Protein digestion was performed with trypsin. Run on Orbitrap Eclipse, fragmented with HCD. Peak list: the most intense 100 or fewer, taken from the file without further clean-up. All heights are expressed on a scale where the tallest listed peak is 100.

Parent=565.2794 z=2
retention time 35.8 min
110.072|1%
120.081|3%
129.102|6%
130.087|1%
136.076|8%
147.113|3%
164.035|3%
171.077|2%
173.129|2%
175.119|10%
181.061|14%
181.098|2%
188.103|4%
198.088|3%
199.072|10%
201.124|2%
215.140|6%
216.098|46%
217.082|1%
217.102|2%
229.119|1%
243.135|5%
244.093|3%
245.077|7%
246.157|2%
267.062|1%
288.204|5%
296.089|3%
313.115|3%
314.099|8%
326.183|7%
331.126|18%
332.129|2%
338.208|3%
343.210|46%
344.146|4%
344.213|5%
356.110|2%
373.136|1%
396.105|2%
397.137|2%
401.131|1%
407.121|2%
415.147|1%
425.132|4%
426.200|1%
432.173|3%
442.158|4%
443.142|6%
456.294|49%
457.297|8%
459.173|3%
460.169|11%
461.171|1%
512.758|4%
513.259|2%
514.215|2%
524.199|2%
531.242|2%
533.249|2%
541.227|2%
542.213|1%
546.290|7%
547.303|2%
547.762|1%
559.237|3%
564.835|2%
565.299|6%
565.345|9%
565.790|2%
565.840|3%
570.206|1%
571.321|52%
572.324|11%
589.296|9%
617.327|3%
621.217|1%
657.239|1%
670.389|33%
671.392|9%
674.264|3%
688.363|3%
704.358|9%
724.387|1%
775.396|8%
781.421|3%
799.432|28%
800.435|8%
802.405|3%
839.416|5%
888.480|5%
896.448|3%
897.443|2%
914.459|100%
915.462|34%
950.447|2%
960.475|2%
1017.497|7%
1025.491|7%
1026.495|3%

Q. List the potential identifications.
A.
* SQDEVDIPAR: 0.99

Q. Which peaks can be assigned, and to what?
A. y1 (175.119), a2 (188.103), b2-H2O (198.088), b2-NH3 (199.072), internal-EV-CO (201.124), b2 (216.098), internal-DE-CO (217.082), b2 M+1 (217.102), internal-EV (229.119), internal-QD (244.093), internal-DE (245.077), y2 (246.157), b3-H2O (313.115), b3-NH3 (314.099), y3-NH3 (326.183), b3 (331.126), b3 M+1 (332.129), y3 (343.210), internal-DEV (344.146), y3 M+1 (344.213), internal-QDE (373.136), a4 (432.173), b4-H2O (442.158), b4-NH3 (443.142), y4 (456.294), y4 M+1 (457.297), internal-DEVD (459.173), b4 (460.169), b4 M+1 (461.171), y9-H2O++ (512.758), y9-H2O++ M+1 (513.259), a5 (531.242), b5-H2O (541.227), b5-NH3 (542.213), b5 (559.237), y5 (571.321), y5 M+1 (572.324), b6-NH3 (657.239), y6 (670.389), y6 M+1 (671.392), b6 (674.264), y7-H2O (781.421), y7 (799.432), y7 M+1 (800.435), y8-H2O (896.448), y8 (914.459), y8 M+1 (915.462), y9-NH3 (1025.491), y9-NH3 M+1 (1026.495)

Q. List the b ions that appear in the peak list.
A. b2, b3, b4, b5 and b6.

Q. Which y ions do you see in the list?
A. y1, y2, y3, y4, y5, y6, y7 and y8.